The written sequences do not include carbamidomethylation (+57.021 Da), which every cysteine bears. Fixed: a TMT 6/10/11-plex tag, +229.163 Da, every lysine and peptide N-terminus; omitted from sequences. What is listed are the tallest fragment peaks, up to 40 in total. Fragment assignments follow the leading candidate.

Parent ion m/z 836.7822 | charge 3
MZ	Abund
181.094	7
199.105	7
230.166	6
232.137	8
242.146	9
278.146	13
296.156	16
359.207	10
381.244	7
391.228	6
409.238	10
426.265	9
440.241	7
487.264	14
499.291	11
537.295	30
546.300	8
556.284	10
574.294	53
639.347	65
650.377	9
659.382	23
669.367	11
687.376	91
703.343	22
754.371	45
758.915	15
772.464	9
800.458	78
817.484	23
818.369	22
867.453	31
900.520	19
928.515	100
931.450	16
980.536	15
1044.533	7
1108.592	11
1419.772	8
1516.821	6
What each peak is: y2 +GR (232.137) | y5 +GPL (499.291) | y7 +GM[Oxidation] (703.343) | y8 +N[Deamidated] (818.369) | y9 +L (931.450) | y10 +L (1044.533) | b1 +E (359.207) | b2 +Q (487.264) | b3 +S (574.294) | b4 +L (687.376) | b5 +L (800.458) | b6 +Q (928.515) | y7-CH4SO (639.347) | y8-CH4SO (754.371) | y9-CH4SO (867.453) | y10-CH4SO (980.536) | y11-CH4SO (1108.592) | y14-CH4SO (1419.772) | y15-CH4SO (1516.821) | b3-H2O (556.284) | b4-H2O (669.367) | a3 (546.300) | a4 (659.382) | a5 (772.464) | a6 (900.520) | internal PT-H2O (181.094) | internal PT (199.105) | internal LQ (242.146) | internal PPT-H2O (278.146) | internal PPT (296.156) | internal PPTL (409.238) | internal PTLQ (440.241) | internal PPTLQ (537.295) | internal PPTLQL (650.377) | intact tag (230.166)
Candidate peptides:
#1 EQSLLQPPTLQLLN[Deamidated]GM[Oxidation]GPLGR (very strong, 99%)
Mods: deamidation on N14 and oxidation on M16; Elemental formula: C107[13C]4H187N28[15N]O34S; Theoretical neutral mass: 2507.3621 Da; Error: -14.9 ppm; Backbone bonds with an ion: 12 of 20; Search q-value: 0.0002; Protein match: Serine/threonine-protein kinase SIK3 (Sik3, Q6P4S6); Residues: 528-548; Neutral mass: 2507.325 Da

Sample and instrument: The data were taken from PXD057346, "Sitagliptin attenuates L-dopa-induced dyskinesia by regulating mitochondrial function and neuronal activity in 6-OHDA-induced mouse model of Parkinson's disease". In terms of species, the sample is from Mus musculus. Sample details: run type: fraction series; material: striatum; mixed conditions: vehicle + L-dopa and sitagliptin + L-dopa; fraction: fraction 07. Digestion of the proteins employed trypsin. Instrument: Orbitrap Exploris 240, HCD.